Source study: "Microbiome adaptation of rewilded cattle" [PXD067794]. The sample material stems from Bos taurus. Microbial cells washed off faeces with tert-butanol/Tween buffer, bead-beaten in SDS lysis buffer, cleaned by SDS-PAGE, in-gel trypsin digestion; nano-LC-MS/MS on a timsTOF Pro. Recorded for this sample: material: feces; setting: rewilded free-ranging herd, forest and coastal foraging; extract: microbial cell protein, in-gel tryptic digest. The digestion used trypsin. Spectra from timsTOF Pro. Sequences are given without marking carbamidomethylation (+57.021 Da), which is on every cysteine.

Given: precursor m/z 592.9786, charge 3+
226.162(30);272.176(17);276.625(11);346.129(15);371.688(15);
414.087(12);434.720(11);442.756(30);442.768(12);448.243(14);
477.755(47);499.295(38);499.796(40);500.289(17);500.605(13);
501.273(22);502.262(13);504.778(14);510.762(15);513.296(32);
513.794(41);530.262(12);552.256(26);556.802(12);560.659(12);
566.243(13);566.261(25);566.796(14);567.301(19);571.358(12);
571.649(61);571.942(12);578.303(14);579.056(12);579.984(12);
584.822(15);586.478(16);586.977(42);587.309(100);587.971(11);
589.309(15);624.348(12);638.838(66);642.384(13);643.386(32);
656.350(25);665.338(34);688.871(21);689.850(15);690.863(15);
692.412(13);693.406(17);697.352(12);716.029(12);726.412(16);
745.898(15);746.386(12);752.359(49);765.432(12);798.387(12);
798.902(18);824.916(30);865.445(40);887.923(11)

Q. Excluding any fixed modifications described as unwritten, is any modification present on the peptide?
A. Yes, the peptide carries oxidation on M12.

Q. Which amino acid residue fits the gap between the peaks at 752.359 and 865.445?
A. Gap 113.086: leucine or isoleucine (L/I), residue mass 113.084.

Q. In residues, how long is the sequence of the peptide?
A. Its length is 15 residues.

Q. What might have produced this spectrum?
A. KGTDVPKWISIM(+15.99)TER (99%)

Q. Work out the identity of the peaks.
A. [(587.309, "prec-NH3^3+"), (638.838, "y10^2+"), (571.649, "prec-CH4SO^3+"), (752.359, "y6"), (586.977, "prec-H2O^3+"), (865.445, "y7"), (665.338, "y5"), (513.296, "b9^2+"), (824.916, "y14^2+"), (501.273, "b5"), (500.289, "WISI internal"), (726.412, "b7"), (745.898, "y12^2+"), (448.243, "b8-NH3^2+"), (504.778, "b9-NH3^2+"), (556.802, "b10^2+"), (276.625, "y4^2+")]

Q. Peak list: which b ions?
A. b5, b7, b9 and b10.

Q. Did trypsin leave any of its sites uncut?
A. Yes: after K1 and K7 (2 in all).

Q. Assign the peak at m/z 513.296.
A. The peak at m/z 513.296 is assigned to b9^2+, which represents the first 9 residues (KGTDVPKWI), charge 2+.